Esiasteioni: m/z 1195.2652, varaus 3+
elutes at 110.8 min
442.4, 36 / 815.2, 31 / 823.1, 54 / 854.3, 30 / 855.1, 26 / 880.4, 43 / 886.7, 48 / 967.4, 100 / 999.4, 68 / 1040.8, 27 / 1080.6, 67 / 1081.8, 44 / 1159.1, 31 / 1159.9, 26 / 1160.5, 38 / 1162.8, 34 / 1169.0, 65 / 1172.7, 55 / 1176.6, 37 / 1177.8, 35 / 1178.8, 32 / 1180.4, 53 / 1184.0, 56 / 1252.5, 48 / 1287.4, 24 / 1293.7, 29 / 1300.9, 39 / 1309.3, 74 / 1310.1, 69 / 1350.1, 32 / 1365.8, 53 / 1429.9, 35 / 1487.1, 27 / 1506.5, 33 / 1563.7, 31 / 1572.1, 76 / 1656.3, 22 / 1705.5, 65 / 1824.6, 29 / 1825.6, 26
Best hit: (+229.16)-ETGANLAIC(+57.02)QW(+31.99)GFDDEANHLLLQNGLPAVR (very weak, 35%)
Peak identities:
y4 442.4
y15²⁺ 823.1
y8 854.3
y16²⁺ 880.4
b7 886.7
y9 967.4
b8 999.4
y10 1080.6
y10 isotope 1081.8
b20²⁺ 1252.5
b10 1287.4
b21²⁺ 1309.3
y23²⁺ 1350.1
b22²⁺ 1365.8
b23²⁺ 1429.9
b24²⁺ 1487.1
b26²⁺ 1572.1
b29²⁺ 1705.5
b14 1824.6
b14 isotope 1825.6

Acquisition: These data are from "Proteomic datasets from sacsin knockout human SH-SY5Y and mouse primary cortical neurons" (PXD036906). Taxon: Mus musculus. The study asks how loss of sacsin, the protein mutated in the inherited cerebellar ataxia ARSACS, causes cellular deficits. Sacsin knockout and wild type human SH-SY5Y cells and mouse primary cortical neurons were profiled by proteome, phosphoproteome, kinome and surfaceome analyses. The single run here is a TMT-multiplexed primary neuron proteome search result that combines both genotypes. Proteins were cut into peptides with trypsin. The data were collected using CID fragmentation. Fragment m/z values are accurate only to about 0.5.